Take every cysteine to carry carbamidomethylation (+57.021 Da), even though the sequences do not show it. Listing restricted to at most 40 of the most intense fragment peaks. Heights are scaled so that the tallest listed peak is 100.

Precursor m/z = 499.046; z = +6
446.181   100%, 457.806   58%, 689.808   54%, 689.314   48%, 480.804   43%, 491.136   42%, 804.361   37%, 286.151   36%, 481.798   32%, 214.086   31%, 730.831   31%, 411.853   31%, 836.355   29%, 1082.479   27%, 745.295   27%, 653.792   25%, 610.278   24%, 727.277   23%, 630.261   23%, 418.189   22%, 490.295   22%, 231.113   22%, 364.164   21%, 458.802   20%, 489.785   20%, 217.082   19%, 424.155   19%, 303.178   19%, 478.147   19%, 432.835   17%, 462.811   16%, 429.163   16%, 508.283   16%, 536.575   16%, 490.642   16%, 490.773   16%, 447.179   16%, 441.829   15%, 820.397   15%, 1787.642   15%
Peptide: RECPSDECGAGVFM(ox)ASHFDRHYCGK 90%
Modified residues: oxidation on M14
Molecular formula: C123H181N39O41S4
Share of listed intensity explained: 43%
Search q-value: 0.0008
From protein: Ubiquitin-ribosomal protein eS31 fusion protein (RPS27A, P62979)
Residues: 119-143
Residues the ladder does not order: R1-E2, P4-S5, E7-V12, F13-M14, F18-D19, R20-Y22, C23-K25
Ion assignments:
364.16,y3
820.40,y6
1082.48,y8
610.28,y9++
653.79,y10++
689.31,y11++
836.36,y13++
286.15,b2
446.18,b3
630.26,b5
745.30,b6
804.36,y13-CH4SO++
429.16,b3-NH3
727.28,b6-H2O
418.19,a3

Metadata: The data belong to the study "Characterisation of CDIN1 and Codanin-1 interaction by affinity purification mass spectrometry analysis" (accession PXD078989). The analysed material came from Homo sapiens. The study asks which proteins interact with endogenous CDIN1, a protein mutated in congenital dyserythropoietic anaemia type I, in an erythroid cell line. It also characterises the CDIN1–Codanin-1 complex as an RNA nuclease. Affinity purification mass spectrometry used HUDEP-2 cells with endogenously 3xFLAG-tagged CDIN1, compared against untagged wild-type cells. FLAG-M2 magnetic bead immunoprecipitation; on-bead urea denaturation, TCEP reduction, chloroacetamide alkylation, LysC/trypsin digestion, C18 stage tip cleanup (SP3 for detergent-containing samples); LC-MS/MS on Q Exactive. The sample: strain: HUDEP-2. Protein digestion was performed with trypsin. Measured on Q Exactive (HCD).